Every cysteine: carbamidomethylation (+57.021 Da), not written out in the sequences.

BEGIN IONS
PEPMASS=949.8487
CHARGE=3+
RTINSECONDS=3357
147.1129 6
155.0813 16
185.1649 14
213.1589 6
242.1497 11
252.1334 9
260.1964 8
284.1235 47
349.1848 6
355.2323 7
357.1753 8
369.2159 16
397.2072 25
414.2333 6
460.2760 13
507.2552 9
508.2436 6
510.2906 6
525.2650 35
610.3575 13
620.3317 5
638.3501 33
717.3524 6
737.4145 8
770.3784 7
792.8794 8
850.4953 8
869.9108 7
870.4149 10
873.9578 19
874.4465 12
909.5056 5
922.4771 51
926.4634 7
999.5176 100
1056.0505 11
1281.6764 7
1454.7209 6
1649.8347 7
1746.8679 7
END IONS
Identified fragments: y1 at 147.1129, y2 at 260.1964, y4 at 460.2760, y8 at 909.5056, y12 at 1281.6764, y16 at 1649.8347, y17 at 1746.8679, y17(2+) at 873.9578, y18(2+) at 922.4771, y20(2+) at 999.5176, y21(2+) at 1056.0505, b2 at 213.1589, b7 at 737.4145, b8 at 850.4953, a2 at 185.1649, internal-PG at 155.0813, internal-IQ at 242.1497, internal-PGP at 252.1334, internal-PAD at 284.1235, internal-PGPP at 349.1848, internal-IQL at 355.2323, internal-DIQ at 357.1753, internal-PADI at 397.2072, internal-PADIQ at 525.2650, internal-PADIQL at 638.3501
Match: IVPADIQLPGPPPVGDAATEHQALAELK
Probability: 0.90
Other contenders: none found
Mods: none
Elemental formula: C128H207N33O40
Theoretical neutral mass: 2846.5178 Da
Mass error: +2.3 ppm
Bond coverage: 11 of 27
Observed mass: 2846.524 Da
Peptide ends: one end was not made by the enzyme
Order not fixed by the main ion series: I1-V2, P3-Q7, P9-G10, P13-D16, A17-E20, H21-L24, A25-E26

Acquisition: Enzymatic digestion was performed using trypsin. Note that the data were acquired on Q Exactive with HCD fragmentation.